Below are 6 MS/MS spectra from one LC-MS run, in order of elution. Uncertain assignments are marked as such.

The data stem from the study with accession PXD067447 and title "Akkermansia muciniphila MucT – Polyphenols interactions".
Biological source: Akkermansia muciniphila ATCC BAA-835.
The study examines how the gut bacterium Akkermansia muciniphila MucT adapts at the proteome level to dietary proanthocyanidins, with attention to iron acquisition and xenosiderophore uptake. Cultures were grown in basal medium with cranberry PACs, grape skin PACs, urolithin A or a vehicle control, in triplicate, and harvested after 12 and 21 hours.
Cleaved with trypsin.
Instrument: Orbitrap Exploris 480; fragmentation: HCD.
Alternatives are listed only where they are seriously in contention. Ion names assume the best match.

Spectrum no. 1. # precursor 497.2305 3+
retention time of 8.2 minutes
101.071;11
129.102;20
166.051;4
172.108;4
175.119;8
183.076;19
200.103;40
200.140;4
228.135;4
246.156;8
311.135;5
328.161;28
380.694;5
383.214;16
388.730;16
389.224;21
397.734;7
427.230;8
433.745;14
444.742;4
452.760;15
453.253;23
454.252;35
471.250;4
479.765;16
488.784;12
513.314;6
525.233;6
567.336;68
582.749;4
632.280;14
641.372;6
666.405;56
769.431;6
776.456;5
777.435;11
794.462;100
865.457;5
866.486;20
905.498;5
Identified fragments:
129.102 y1-H2O
328.161 y5-NH3²⁺
Peptide: GDKDMAEAKEHMK [low]
Likely interfering peptide: AQQVLAHAR [z=2] - y1 175.119, b2 200.103, y2 246.156, y3 383.214, b4 427.230, y4 454.252, y5 567.336, y6 666.405, y7 794.462

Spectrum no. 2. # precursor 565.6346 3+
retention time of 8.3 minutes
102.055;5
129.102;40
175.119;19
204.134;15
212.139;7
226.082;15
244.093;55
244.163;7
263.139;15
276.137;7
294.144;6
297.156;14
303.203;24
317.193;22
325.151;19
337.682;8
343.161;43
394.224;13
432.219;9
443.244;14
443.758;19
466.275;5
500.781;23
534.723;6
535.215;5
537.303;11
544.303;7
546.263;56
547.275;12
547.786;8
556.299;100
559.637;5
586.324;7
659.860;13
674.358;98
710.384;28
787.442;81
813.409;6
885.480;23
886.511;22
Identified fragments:
885.480 y7
443.244 y7²⁺
586.324 y10²⁺
659.860 y11²⁺
710.384 y12²⁺
276.137 b2
129.102 y1-H2O
212.139 b2-CH4SO
544.303 p-CH4SO³⁺
559.637 p-H2O³⁺
102.055 E immonium
Peptide: M(ox)KTFSAKPQEVERK [fairly high]
Elemental formula: C73H123N21O23S | Share of listed intensity explained: 18% | Stretches of unproven order: M1-K2, S5-K7, P8-K14

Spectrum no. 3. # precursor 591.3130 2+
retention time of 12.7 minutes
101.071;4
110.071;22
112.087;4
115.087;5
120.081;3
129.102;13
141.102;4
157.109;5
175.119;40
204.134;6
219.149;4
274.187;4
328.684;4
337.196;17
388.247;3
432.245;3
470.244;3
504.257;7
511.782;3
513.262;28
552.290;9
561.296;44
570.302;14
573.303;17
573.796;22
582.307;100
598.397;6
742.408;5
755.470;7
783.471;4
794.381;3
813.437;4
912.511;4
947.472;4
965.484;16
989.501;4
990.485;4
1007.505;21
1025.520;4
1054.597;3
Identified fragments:
175.119 y1
337.196 y5²⁺
794.381 b6
1007.505 b8
504.257 b8²⁺
157.109 y1-H2O
328.684 y5-NH3²⁺
989.501 b8-H2O
990.485 b8-NH3
219.149 a2
582.307 p-H2O²⁺
112.087 R-NH3 immonium
120.081 F immonium
Peptide: VFFDREGRR [fairly high]
Elemental formula: C52H80N18O14 | Share of listed intensity explained: 45% | Stretches of unproven order: V1-D4, R5-E6, G7-R8

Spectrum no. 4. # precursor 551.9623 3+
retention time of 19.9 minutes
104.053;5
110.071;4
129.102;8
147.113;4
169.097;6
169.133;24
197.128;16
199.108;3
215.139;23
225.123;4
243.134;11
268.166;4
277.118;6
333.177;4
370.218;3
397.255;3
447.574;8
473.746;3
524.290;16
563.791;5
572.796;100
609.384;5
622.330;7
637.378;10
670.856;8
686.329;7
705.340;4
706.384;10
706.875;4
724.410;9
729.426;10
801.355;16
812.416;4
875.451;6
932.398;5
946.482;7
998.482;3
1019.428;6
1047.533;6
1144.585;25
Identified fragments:
147.113 y1
333.177 y3
705.340 y6
875.451 y8
946.482 y9
473.746 y9²⁺
1047.533 y10
1144.585 y11
572.796 y11²⁺
622.330 y12²⁺
670.856 y13²⁺
447.574 y13³⁺
243.134 b2
129.102 y1-H2O
563.791 y11-H2O²⁺
225.123 b2-H2O
215.139 a2
169.097 internal AP
169.133 internal PV-CO
197.128 internal PV
199.108 internal PT
268.166 internal APV
Peptide: ELAPVPTAGLKEDGEK [high]
Elemental formula: C72H120N18O26 | Share of listed intensity explained: 70% | Stretches of unproven order: E1-L2, G9-L10, K11-D13, G14-E15
Likely interfering peptide: VRNPGLSMDCADHLK [z=3] - b3 370.218, y3 397.255, b5 524.290, b6 637.378, y6 686.329, b7 724.410, y7 801.355, y8 932.398, y9 1019.428

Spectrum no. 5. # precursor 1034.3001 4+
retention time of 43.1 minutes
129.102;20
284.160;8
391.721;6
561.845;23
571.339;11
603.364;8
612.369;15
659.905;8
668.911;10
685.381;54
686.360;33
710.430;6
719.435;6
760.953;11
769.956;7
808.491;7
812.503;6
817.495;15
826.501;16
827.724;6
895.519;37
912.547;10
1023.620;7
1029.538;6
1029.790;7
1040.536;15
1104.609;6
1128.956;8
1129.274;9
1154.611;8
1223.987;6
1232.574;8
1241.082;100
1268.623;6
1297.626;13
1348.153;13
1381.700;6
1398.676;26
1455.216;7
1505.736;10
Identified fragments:
1104.609 y19²⁺
1128.956 y30³⁺
1223.987 y33³⁺
571.339 y10-H2O²⁺
685.381 y12-NH3²⁺
284.160 b3-H2O
1029.790 p-H2O⁴⁺
Peptide: STLYDGLTGEPFHNPVVVGQTYMLKLNHLVADKIHAR [low]

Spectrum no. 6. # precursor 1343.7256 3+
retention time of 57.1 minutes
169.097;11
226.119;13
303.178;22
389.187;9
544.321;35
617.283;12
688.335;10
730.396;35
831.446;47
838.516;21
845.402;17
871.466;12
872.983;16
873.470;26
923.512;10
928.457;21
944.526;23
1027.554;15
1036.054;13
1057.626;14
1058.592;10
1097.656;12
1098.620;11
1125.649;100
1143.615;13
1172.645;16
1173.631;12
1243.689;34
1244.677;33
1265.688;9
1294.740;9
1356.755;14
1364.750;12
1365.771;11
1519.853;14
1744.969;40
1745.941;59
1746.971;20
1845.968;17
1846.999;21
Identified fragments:
303.178 y3
544.321 y6
730.396 y7
831.446 y8
944.526 y9
1057.626 y10
1172.645 y11
1243.689 y12
1356.755 y13
1519.853 y14
1744.969 y16
872.983 y16²⁺
1845.968 y17
923.512 y17²⁺
838.516 b8
1125.649 b11
1364.750 b14
871.466 b17²⁺
1036.054 b20²⁺
1027.554 b20-NH3²⁺
1097.656 a11
169.097 internal PA
226.119 internal PQ
688.335 internal PQYIAD
Peptide: GLLLRLGDMGVPAATEFLDTITPQYIADLITWGAIGAR [fairly high]
Elemental formula: C184H294N46O53S | Share of listed intensity explained: 65% | Stretches of unproven order: G1-D8, M9-V11, P12-A14, T15-F17, L18-T20, P23-Q24, G33-I35, G36-R38